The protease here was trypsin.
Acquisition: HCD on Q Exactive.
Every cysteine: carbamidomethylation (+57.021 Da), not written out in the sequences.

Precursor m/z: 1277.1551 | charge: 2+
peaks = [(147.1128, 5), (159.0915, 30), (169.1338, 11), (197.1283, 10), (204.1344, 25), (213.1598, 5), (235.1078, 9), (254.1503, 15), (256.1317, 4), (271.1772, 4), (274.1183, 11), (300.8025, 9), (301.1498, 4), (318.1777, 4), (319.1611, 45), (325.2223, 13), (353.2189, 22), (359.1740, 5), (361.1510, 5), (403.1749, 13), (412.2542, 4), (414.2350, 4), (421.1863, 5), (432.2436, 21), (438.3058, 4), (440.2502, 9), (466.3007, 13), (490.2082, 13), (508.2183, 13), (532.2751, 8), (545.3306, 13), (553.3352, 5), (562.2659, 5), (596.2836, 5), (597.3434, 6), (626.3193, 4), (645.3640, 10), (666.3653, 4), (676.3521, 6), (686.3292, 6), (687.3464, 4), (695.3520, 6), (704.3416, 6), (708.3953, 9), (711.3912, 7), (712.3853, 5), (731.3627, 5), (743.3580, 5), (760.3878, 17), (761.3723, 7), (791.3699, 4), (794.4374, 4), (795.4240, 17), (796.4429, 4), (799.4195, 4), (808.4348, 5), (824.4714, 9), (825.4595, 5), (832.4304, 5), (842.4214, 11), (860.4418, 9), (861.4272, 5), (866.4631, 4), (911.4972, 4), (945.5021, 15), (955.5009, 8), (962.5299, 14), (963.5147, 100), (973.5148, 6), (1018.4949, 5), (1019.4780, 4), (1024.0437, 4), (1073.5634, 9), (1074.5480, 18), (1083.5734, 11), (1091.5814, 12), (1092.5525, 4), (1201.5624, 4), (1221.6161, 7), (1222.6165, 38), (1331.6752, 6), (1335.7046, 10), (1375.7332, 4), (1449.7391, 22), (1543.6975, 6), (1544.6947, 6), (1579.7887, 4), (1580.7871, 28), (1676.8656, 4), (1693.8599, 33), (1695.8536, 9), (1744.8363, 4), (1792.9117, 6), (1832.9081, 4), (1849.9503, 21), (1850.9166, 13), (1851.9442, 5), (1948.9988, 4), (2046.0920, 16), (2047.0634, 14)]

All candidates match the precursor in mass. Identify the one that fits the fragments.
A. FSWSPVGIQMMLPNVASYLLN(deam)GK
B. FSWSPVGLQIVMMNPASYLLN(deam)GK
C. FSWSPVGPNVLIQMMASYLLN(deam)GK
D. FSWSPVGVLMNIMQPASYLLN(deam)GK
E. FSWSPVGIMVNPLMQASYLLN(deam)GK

D fits best.

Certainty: almost certain
Assigned peaks:
ion	m/z
y1	147.1128
W immonium	159.0915
int. PV-28	169.1338
int. PV	197.1283
y2	204.1344
int. VL	213.1598
b2	235.1078
int. PVG	254.1503
int. PAS	256.1317
int. SW	274.1183
y3-18	301.1498
y3	319.1611
int. PVGV	353.2189
int. LMN	359.1740
int. SWS	361.1510
b3-18	403.1749
y4-18	414.2350
b3	421.1863
y4	432.2436
int. PVGVL	466.3007
b4-18	490.2082
b4	508.2183
int. PASYL	532.2751
y5	545.3306
int. PVGVLM	597.3434
int. PASYLL	645.3640
b6-18	686.3292
b6	704.3416
y6	708.3953
b7-18	743.3580
b7	761.3723
y7	795.4240
a8	832.4304
b8-18	842.4214
b8	860.4418
y8	866.4631
y9-18	945.5021
b9-18	955.5009
y9	963.5147
b9	973.5148
y10-18	1073.5634
y10-17	1074.5480
y10	1091.5814
b11-17	1201.5624
y11	1222.6165
b12	1331.6752
y12	1335.7046
y13	1449.7391
y14	1580.7871
y15	1693.8599
y16	1792.9117
y17-17	1832.9081
y17	1849.9503
y18	1948.9988
y19	2046.0920